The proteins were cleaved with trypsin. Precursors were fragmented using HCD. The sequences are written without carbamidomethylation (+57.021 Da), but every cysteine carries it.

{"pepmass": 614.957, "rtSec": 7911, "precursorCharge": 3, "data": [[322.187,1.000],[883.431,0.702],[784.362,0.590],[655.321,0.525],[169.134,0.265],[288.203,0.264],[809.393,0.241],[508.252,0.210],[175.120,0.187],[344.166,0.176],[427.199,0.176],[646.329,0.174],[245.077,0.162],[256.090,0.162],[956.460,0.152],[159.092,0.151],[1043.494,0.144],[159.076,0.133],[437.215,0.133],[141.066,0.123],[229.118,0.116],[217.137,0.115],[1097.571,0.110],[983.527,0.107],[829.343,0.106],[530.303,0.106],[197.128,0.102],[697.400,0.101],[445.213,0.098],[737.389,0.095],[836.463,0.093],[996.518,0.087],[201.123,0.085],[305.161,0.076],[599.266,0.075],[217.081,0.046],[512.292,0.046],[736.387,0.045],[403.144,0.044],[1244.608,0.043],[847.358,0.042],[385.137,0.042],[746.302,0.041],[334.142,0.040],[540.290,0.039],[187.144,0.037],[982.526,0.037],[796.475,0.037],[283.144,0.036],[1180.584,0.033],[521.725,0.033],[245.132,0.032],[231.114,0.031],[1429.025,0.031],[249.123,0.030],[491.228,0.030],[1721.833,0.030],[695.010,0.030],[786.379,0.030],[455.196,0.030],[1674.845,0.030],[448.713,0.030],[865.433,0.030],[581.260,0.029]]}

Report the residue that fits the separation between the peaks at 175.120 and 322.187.
The match is phenylalanine (F): gap 147.067, residue mass 147.068.

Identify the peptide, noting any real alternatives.
GTDEPVM(+15.99)TIVEFADFR
Confidence: 0.99
Other possibilities: none found

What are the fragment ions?
322.187 [y2+] | 883.431 [y7+] | 784.362 [y6+] | 655.321 [y5+] | 169.134 [int(PV-CO)] | 508.252 [y4+] | 175.120 [y1+] | 344.166 [int(PVM(+15.99))] | 245.077 [int(DE)] | 256.090 [b3-H2O+] | 159.076 [b2+] | 437.215 [y3+] | 141.066 [b2-H2O+] | 229.118 [int(VE)] | 1097.571 [y9+] | 829.343 [b8-H2O+] | 197.128 [int(PV)] | 445.213 [int(PVM(+15.99)T)] | 996.518 [y8+] | 201.123 [int(VE-CO)] | 305.161 [y2-NH3+] | 599.266 [b6+] | 217.081 [int(TD)] | 403.144 [b4+] | 1244.608 [y10+] | 847.358 [b8+] | 385.137 [b4-H2O+] | 746.302 [b7+] | 334.142 [int(FAD)] | 491.228 [y4-NH3+] | 1721.833 [y15-CH4SO+] | 581.260 [b6-H2O+]
Another precursor seems to contribute: WSFYGWDLR/2 at m/z 615.29, with 288.203 [y2+] | 646.329 [y5+] | 809.393 [y6+] | 956.460 [y7+] | 1043.494 [y8+]